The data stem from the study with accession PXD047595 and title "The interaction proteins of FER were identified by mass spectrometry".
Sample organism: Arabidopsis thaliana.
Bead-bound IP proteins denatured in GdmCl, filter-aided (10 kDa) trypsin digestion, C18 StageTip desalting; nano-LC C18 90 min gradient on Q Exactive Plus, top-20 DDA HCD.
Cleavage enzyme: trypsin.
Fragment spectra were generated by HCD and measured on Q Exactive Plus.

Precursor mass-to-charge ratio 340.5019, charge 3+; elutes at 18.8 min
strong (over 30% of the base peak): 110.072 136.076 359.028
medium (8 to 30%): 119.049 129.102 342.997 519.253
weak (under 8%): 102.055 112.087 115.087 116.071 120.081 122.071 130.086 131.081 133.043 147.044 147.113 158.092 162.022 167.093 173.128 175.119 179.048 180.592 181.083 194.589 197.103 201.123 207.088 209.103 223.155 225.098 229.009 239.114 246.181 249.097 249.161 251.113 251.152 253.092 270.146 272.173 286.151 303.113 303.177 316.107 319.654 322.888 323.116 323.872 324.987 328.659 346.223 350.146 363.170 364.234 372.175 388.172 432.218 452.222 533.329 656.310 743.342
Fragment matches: {"175.119": "y1 +R", "303.177": "y2 +Q", "432.218": "y3 +E", "519.253": "y4 +S", "656.310": "y5 +H", "328.659": "y5 2+", "743.342": "y6 +S", "372.175": "y6 2+", "158.092": "y1-NH3", "286.151": "y2-NH3", "319.654": "y5-H2O 2+", "363.170": "y6-H2O 2+", "249.161": "a2", "102.055": "imm. E", "110.072": "imm. H", "112.087": "imm. R-NH3", "136.076": "imm. Y"}
Sequence: YLSHSEQR
Match probability: 99%
Other contenders: none in contention
PTMs: none
Monoisotopic mass: 1018.4832 Da
Precursor mass error: +0.6 ppm
Intensity explained: 36%
Bonds covered: 6 of 7
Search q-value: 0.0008
From protein: Cyanate hydratase (CYN, O22683)
Precursor neutral mass: 1018.484 Da
Stretches of unproven order: Y1-L2